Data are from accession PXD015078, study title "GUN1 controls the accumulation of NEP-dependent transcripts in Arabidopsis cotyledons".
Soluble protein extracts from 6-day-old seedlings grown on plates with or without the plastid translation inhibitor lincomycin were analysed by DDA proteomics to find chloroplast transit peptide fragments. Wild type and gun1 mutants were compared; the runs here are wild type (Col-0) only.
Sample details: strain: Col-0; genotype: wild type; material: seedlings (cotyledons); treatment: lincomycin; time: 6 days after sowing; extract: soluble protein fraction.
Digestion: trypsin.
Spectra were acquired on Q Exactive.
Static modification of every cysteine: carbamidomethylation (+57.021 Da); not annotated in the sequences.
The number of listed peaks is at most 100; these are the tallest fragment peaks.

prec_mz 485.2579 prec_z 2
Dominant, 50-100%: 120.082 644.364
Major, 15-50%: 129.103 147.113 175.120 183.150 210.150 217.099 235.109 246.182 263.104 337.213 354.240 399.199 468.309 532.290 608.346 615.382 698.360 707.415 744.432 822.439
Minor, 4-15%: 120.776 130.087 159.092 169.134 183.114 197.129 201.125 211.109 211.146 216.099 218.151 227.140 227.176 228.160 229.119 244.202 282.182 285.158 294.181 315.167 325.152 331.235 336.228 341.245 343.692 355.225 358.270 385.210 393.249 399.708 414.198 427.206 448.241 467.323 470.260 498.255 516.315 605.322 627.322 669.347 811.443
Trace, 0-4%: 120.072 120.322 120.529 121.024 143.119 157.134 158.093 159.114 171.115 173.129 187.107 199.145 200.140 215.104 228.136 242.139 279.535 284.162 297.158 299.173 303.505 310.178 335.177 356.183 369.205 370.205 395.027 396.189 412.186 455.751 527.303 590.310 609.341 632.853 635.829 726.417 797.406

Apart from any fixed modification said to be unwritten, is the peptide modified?
Negative.

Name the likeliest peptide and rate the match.
FDVSQVFK (prob. 0.99)

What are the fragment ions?
120.08 Imm-F | 129.10 y1-H2O | 130.09 y1-NH3 | 147.11 y1 | 235.11 a2 | 263.10 b2 | 294.18 y2 | 297.16 int VSQ-H2O | 315.17 int VSQ | 393.25 y3 | 608.35 y5 | 707.42 y6 | 822.44 y7

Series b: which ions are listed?
b2.

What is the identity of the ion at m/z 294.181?
m/z 294.181 is assigned as y2, that is, the last 2 residues (FK), charge 1+.